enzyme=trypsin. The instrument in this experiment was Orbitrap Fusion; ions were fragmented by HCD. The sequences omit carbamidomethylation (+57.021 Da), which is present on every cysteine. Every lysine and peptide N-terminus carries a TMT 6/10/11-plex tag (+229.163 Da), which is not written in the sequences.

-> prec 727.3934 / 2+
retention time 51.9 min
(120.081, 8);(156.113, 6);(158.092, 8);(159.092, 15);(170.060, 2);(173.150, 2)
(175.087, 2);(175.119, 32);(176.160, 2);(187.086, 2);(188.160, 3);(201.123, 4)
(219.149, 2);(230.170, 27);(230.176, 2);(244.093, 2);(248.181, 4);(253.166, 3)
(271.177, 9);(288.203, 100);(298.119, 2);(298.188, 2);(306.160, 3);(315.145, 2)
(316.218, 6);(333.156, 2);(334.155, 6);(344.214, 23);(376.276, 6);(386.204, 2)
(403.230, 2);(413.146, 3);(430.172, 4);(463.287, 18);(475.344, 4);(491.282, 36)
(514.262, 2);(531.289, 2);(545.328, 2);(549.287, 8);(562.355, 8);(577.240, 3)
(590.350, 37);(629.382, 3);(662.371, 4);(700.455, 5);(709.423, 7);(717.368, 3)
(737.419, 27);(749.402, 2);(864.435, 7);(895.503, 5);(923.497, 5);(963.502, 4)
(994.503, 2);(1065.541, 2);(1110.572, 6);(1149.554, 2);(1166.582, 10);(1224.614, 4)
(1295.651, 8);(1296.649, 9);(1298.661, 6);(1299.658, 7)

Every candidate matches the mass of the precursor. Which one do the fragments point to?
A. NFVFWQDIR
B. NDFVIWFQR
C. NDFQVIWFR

The answer is NFVFWQDIR, option A.

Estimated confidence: high
Annotation: 175.119 is y1, 288.203 is y2, 403.230 is y3, 531.289 is y4, 717.368 is y5, 864.435 is y6, 963.502 is y7, 1110.572 is y8, 344.214 is b1, 491.282 is b2, 590.350 is b3, 737.419 is b4, 923.497 is b5, 1166.582 is b7, 158.092 is y1-NH3, 271.177 is y2-NH3, 386.204 is y3-NH3, 514.262 is y4-NH3, 1149.554 is b7-NH3, 316.218 is a1, 463.287 is a2, 562.355 is a3, 709.423 is a4, 895.503 is a5, 244.093 is internal QD, 306.160 is internal FW-CO, 315.145 is internal WQ, 334.155 is internal FW, 430.172 is internal WQD, 577.240 is internal FWQD, 120.081 is imm(F), 159.092 is imm(W), 230.170 is tag ion